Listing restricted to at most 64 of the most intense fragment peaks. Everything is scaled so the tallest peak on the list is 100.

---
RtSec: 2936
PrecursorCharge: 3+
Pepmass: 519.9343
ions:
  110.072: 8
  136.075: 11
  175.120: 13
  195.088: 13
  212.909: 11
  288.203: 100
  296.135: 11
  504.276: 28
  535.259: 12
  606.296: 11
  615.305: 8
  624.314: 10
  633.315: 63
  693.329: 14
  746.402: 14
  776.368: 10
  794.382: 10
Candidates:
1. GHTVASASTLETDLR (prob. 0.99)
Chemical formula: C64H108N20O25 | Share of listed intensity explained: 91% | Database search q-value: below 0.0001 | Measured neutral mass: 1556.781 Da | Order not shown by the fragments: G1-H2, V4-A7, S8-T9, T12-D13
Assignments:
immonium H 110.072
y(1) 175.120
b(2) 195.088
y(2) 288.203
b(3) 296.135
y(4) 504.276
b(6)-H2O 535.259
b(7)-H2O 606.296
y(5)-H2O 615.305
b(7) 624.314
y(5) 633.315
b(8)-H2O 693.329
y(6) 746.402
b(9)-H2O 794.382

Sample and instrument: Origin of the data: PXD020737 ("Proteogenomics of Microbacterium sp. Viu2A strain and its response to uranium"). The origin of the sample is Microbacterium sp. Sample details: strain: Viu2A. The peptides result from digestion with trypsin. The experiment used Q Exactive HF as its mass spectrometer.